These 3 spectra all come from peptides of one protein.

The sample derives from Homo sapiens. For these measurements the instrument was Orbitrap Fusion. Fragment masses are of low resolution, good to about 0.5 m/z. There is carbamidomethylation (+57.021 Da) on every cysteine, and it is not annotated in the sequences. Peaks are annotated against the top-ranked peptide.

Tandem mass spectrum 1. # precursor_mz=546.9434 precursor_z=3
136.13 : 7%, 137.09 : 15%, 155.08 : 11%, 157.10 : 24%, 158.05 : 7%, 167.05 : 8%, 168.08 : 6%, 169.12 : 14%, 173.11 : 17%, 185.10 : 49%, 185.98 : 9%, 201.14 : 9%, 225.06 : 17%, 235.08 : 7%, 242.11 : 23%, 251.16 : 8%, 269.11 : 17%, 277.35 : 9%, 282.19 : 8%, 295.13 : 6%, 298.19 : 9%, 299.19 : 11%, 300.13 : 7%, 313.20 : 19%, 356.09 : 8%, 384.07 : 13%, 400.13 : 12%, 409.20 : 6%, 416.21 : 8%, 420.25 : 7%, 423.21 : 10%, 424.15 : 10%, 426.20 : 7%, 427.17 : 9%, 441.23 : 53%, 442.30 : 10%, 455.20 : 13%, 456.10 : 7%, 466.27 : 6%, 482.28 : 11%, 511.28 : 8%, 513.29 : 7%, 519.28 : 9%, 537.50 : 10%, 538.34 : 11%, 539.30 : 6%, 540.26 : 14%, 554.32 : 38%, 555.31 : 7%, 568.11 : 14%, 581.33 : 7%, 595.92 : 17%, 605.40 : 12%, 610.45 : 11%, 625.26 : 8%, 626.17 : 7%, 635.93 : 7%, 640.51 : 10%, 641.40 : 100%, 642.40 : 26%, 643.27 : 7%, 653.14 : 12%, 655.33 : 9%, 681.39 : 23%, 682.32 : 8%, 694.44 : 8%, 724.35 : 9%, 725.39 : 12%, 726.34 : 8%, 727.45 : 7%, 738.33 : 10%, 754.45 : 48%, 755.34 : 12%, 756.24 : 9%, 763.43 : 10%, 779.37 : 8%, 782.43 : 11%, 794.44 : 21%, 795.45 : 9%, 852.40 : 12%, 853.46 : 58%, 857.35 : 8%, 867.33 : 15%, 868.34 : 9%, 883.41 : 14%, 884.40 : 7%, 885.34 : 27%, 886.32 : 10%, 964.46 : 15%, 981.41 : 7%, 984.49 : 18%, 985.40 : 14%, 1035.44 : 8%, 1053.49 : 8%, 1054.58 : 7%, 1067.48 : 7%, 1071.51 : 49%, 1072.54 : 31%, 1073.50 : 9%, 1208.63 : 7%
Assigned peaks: 313.20 y2 +QR[+10.0083], 441.23 y3 +Q, 554.32 y4 +L, 641.40 y5 +S, 754.45 y6 +I, 883.41 y7 +E, 984.49 y8 +T, 1071.51 y9 +S, 1208.63 y10 +H, 763.43 y13^2+ +ADM, 300.13 b3 +LAD, 885.34 b8, 295.13 y2-18, 423.21 y3-18, 424.15 y3-17, 1053.49 y9-18, 738.33 b7-18, 867.33 b8-18, 1067.48 b10-18, 157.10 a2 or y2^2+, 185.10 y1 or b2, 555.31 y4 13C, 642.40 y5 13C, 755.34 y6 13C, 868.34 b8-18 13C, 884.40 y7 13C, 886.32 b8 13C, 1054.58 y9-18 13C, 1072.54 y9 13C
Likeliest peptide: LADMHSTEISLQQR[+10.0083] (99%)

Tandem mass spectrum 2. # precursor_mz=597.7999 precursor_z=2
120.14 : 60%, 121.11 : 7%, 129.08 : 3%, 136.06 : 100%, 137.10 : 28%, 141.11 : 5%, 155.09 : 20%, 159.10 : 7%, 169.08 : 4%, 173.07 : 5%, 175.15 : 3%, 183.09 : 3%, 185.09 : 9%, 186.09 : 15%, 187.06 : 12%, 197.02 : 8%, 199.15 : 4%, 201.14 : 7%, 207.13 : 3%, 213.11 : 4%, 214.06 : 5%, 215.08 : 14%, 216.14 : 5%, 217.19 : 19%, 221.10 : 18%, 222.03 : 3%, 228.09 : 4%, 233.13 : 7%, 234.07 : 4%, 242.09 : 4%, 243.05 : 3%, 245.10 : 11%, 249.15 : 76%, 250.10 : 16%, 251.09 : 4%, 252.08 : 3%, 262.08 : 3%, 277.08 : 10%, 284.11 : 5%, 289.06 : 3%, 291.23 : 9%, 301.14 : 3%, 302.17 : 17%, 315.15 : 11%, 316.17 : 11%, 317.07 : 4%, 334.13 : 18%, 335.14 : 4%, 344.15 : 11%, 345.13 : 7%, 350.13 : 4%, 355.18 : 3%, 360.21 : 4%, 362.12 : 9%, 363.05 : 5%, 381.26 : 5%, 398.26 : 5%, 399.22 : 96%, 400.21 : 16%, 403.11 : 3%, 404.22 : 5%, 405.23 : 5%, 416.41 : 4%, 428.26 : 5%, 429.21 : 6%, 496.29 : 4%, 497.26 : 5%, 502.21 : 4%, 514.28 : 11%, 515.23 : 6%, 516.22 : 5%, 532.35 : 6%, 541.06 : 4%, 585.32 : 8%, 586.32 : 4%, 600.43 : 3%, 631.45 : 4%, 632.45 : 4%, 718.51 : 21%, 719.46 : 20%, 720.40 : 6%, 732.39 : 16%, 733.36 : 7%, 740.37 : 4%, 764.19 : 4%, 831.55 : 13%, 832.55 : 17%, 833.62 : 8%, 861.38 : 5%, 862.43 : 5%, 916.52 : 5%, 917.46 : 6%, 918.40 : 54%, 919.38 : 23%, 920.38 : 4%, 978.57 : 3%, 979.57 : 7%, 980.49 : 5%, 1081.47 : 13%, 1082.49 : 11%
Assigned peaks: 155.09 y1 +K[+8.0142], 302.17 y2 +F, 399.22 y3 +P, 514.28 y4 +D, 585.32 y5 +A, 732.39 y6 +F, 861.38 y7 +E, 918.40 y8 +G, 1081.47 y9 +Y, 277.08 b2 +LY, 334.13 b3 +G, 381.26 y3-18, 496.29 y4-18, 497.26 y4-17, 249.15 a2, 120.14 imm. F, 136.06 imm. Y, 400.21 y3 13C, 733.36 y6 13C, 919.38 y8 13C, 1082.49 y9 13C
Likeliest peptide: LYGEFADPFK[+8.0142] (99%)

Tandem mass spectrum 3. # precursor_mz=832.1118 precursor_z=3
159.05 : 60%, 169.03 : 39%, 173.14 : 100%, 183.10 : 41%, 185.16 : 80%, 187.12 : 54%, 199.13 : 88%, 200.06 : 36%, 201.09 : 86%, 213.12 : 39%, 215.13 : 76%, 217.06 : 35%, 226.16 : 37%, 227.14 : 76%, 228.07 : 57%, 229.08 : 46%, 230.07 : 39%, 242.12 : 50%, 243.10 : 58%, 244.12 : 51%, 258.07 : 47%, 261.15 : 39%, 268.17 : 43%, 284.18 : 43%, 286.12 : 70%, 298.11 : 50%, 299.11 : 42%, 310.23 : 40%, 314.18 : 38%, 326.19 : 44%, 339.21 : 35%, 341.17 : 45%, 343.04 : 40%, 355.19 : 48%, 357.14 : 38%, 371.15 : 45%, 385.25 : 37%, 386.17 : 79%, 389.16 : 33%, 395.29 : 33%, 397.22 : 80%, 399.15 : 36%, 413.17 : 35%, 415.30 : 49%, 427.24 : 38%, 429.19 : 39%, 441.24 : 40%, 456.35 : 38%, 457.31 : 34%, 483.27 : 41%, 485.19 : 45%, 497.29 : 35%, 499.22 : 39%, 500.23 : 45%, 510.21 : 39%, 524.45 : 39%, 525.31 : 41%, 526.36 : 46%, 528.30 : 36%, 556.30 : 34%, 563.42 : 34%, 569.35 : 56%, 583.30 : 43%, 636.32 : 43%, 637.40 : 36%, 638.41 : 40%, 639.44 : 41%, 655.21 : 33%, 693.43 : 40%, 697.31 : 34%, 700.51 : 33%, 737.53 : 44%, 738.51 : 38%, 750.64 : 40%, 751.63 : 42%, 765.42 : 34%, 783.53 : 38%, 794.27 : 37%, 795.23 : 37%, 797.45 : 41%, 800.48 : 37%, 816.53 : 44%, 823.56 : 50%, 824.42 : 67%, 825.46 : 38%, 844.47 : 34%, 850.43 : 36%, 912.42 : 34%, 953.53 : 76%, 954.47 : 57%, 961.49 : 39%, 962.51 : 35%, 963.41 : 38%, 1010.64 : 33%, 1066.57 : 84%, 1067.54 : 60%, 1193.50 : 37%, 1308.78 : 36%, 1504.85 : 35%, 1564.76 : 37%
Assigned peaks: 268.17 y2 +LK[+8.0142], 397.22 y3 +E, 525.31 y4 +Q, 638.41 y5 +L, 737.53 y6 +V, 824.42 y7 +S, 953.53 y8 +E, 1066.57 y9 +L, 1564.76 y13, 243.10 b2 +EI, 528.30 b5 +TAI, 215.13 a2, 825.46 y7 13C, 954.47 y8 13C, 1067.54 y9 13C
Likeliest peptide: EITAIESSVPCQLLESVLQELK[+8.0142] (99%)

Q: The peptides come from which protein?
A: Nuclear pore complex protein Nup155 (NUP155, O75694).

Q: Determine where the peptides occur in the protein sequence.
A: EITAIESSVPCQLLESVLQELK (694-715), LADMHSTEISLQQR (1101-1114), LYGEFADPFK (1188-1197).

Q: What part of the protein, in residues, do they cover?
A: 46 of 1391 amino acid residues (3%).